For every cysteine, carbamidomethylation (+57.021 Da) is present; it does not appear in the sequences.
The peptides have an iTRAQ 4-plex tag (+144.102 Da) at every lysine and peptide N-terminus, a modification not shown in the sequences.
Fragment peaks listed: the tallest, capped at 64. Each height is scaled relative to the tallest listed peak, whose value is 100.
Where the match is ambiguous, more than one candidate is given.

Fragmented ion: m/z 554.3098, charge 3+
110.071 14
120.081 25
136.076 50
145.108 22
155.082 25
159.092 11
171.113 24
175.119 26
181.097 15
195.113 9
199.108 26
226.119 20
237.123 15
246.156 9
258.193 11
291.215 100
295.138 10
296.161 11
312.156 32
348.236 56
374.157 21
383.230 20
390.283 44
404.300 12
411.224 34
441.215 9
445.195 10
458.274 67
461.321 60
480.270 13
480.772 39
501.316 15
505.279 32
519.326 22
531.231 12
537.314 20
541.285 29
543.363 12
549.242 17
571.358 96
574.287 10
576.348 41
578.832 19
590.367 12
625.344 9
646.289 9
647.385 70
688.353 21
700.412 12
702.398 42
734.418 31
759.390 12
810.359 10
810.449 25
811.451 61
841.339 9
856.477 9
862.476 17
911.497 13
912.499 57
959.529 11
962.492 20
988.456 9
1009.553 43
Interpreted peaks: y1 291.215 | y2 390.283 | y3 519.326 | y4 590.367 | y5 647.385 | y6 734.418 | y8 862.476 | y9 959.529 | y9(2+) 480.270 | b1 258.193 | b3 458.274 | b4 571.358 | b5 702.398 | b7 856.477 | y3-H2O 501.316 | a4 543.363 | int(PGA) 226.119 | intact tag 145.108
Likeliest peptide: IAELMPGASGAEVK
Match probability: 99%
Runners-up: nothing close
Modifications: only the fixed ones
Explained intensity: 37%
Cleavages seen: 12 of 13
Species: Mus musculus
Measured neutral mass: 1659.908 Da

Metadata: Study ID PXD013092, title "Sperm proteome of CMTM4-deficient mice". The sample was sourced from Mus musculus. Sample details: material: sperm; itraq mix: Cmtm4 knockout and wild type. Enzyme used for proteolysis: trypsin. Which instrument? Q Exactive.